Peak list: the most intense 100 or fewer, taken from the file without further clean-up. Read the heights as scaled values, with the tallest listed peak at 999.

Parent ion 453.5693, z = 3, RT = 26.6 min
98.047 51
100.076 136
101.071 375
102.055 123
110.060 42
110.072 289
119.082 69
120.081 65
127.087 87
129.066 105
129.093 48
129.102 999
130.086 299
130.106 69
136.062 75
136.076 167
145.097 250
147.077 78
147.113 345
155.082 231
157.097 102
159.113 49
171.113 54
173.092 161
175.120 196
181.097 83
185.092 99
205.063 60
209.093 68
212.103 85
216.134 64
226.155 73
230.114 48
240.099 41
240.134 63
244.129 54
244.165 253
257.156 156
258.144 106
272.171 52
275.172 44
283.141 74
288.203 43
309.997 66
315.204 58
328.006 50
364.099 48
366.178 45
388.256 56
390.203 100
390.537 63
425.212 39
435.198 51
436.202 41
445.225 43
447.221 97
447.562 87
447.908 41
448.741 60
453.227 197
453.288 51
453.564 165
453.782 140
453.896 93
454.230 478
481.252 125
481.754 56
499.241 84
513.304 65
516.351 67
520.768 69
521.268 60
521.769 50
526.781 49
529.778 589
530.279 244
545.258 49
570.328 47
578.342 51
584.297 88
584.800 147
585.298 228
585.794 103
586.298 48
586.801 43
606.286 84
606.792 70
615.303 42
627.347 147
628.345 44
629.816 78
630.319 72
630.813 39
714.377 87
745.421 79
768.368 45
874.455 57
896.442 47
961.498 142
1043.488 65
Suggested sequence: ATQPSENDKLQK, high
Modifications: none
Elemental formula: C56H95N17O22
Calculated mass: 1357.6838 Da
Precursor mass error: +1.7 ppm
Intensity explained: 46%
Bonds covered: 8 of 11
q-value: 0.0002
Stretches of unproven order: A1-T2, S5-E6, N7-D8
Fragment assignments: y1 147.113 | y2 275.172 | y3 388.256 | y4 516.351 | y6 745.421 | y8 961.498 | y8++ 481.252 | y9++ 529.778 | b2 173.092 | y1-H2O 129.102 | y1-NH3 130.086 | y2-NH3 258.144 | y9-H2O++ 520.768 | y10-H2O++ 584.800 | y10-NH3++ 585.298 | b2-H2O 155.082 | b3-H2O 283.141 | a2 145.097 | precursor-H2O+++ 447.562 | imm. Q 101.071 | imm. E 102.055 | y1-H2O isotope 130.106 | y8++ isotope 481.754 | y9-H2O++ isotope 521.268 | y9-H2O++ 2nd isotope 521.769 | y9++ isotope 530.279 | y10-NH3++ isotope 585.794 | y10-NH3++ 2nd isotope 586.298 | y10-NH3++ 3rd isotope 586.801

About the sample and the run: Species in the dataset: Homo sapiens and Mus musculus. Digestion protease: trypsin. The data come from Q Exactive.